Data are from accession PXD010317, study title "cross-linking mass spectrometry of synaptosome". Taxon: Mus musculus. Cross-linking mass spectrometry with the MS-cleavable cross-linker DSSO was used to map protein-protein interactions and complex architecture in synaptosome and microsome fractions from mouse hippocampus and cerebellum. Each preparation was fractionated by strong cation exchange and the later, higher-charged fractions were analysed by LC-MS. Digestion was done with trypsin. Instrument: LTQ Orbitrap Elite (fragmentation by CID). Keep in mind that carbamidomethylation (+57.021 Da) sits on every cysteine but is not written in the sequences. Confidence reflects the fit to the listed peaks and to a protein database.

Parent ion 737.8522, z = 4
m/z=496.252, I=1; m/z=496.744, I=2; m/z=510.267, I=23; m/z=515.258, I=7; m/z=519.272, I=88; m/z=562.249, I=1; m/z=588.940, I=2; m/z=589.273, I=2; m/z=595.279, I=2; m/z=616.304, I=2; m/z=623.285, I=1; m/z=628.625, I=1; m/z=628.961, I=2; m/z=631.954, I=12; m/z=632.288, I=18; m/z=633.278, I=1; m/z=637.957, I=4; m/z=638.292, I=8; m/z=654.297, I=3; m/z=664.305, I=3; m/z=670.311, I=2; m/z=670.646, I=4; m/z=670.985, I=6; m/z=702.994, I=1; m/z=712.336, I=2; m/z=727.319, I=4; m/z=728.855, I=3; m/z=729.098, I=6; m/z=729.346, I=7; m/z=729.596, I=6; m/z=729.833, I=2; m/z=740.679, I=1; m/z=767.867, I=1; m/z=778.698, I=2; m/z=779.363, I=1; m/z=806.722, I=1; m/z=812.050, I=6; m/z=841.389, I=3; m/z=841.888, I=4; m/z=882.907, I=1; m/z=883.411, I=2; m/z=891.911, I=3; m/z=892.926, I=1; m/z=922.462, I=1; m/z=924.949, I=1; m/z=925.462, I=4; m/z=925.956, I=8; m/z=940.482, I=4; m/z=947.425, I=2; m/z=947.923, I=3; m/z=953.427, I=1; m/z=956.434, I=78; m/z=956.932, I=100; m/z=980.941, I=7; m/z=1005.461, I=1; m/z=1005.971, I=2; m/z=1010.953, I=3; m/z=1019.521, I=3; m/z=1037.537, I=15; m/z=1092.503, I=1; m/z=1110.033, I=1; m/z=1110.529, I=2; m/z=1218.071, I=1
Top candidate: YLRAEPEDHYFLM(+15.99)TEPPLNTPENR (0.90)
PTMs: oxidation on M13
Chemical formula: C131H194N34O42S
Monoisotopic mass: 2947.3811 Da
Mass error: -0.5 ppm
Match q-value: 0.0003
Source protein: Actin-related protein 3B (Actr3b, Q641P0)
Position in protein: 100-123
Fragment ions:
mz,ion
510.267,y9-18(2+)
515.258,y4
519.272,y9(2+)
616.304,y5
637.957,b15(3+)
638.292,b15(3+) iso1
670.311,b16(3+)
670.646,b16(3+) iso1
670.985,b16(3+) iso2
712.336,y6-18
767.867,b12(2+)
812.050,b20(3+)
841.389,b13(2+)
841.888,b13(2+) iso1
882.907,b14-18(2+)
883.411,b14-18(2+) iso1
891.911,b14(2+)
940.482,y8
947.425,b15-18(2+)
947.923,b15-17(2+)
956.434,b15(2+)
956.932,b15(2+) iso1
1019.521,y9-18
1037.537,y9
1110.033,b18(2+)
1110.529,b18(2+) iso1